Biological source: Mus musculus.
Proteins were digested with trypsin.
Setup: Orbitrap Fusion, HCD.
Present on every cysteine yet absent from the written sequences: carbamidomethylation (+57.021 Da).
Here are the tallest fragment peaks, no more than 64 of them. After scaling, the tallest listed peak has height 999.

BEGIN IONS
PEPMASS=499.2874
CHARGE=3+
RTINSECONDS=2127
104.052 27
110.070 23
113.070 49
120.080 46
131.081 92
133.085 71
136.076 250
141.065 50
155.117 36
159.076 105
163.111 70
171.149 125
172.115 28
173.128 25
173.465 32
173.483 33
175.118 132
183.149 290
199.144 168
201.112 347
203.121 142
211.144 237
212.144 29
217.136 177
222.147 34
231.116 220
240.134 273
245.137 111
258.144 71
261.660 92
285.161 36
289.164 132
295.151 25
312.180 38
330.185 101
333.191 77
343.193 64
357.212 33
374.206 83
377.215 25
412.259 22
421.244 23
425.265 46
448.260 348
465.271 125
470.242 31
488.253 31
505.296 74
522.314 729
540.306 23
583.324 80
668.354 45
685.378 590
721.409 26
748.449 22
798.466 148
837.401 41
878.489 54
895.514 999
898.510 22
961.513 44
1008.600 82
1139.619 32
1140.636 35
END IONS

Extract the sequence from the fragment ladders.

With a charge of 3+, the precursor at m/z 499.2874 amounts to 1494.840 Da as a neutral molecule.

y series, C-terminal residue first, counted from water plus a proton (19.018):
y1 175.118: +156.100 = R
y2 312.180: +137.062 = H
y3 425.265: +113.085 = L/I
y4 522.314: +97.049 = P
y5 685.378: +163.064 = Y
y6 798.466: +113.088 = L/I
y7 895.514: +97.048 = P
y8 1008.600: +113.086 = L/I
What is left from the last y ion to MH+: 487.25 = unidentified residues

The b ladder begins at 1.007 (a proton) and is read from the N-terminus:
b2 159.076: +158.069 = tentatively A + S, or G + T, order unknown
b3 258.144: +99.068 = V
b4 357.212: +99.068 = V
b5 488.253: +131.041 = M

Partial sequence: {158.069}VVMLPLYPLHR. Leu and Ile weigh the same, so both are written L.

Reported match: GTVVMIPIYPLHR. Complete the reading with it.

158.069 = GT (calculated 158.069)
Its calculated mass is 1494.838 Da, and the precursor gives 1494.840.

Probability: 0.99
Interpreted peaks: 104.05 (M immonium); 110.07 (H immonium); 131.08 (a_2); 136.08 (Y immonium); 141.07 (b_2-H2O); 159.08 (b_2); 171.15 (internal-VV-CO); 175.12 (y_1); 183.15 (internal-IP-CO); 199.14 (internal-VV); 203.12 (internal-VM-CO); 211.14 (internal-IP); 231.12 (internal-VM); 240.13 (b_3-H2O); 258.14 (b_3); 261.66 (y_4++); 295.15 (y_2-NH3); 312.18 (y_2); 330.19 (internal-VVM); 343.19 (y_5++); 357.21 (b_4); 374.21 (internal-PIY); 425.27 (y_3); 448.26 (y_7++); 470.24 (b_5-H2O); 488.25 (b_5); 522.31 (y_4); 583.32 (b_6-H2O); 668.35 (y_5-NH3); 685.38 (y_5); 798.47 (y_6); 878.49 (y_7-NH3); 895.51 (y_7); 1008.60 (y_8)